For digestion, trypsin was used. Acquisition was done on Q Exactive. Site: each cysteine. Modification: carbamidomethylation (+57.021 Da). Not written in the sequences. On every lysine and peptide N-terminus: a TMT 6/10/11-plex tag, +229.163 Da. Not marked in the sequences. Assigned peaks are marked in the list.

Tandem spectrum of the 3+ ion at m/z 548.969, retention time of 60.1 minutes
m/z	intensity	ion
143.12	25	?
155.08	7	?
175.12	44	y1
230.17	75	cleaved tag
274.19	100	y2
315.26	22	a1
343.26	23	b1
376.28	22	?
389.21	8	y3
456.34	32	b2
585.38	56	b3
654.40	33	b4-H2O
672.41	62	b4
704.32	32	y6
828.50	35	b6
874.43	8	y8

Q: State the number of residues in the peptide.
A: It has 13 residues.

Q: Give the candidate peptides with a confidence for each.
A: ILESVGIEADDVR (near certain)

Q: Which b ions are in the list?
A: b1, b2, b3, b4 and b6.

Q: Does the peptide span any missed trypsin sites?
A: No.

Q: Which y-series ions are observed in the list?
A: y1, y2, y3, y6 and y8.

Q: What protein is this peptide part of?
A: Large ribosomal subunit protein P2 (rplp2b, A7E2K4), residues 26 to 38.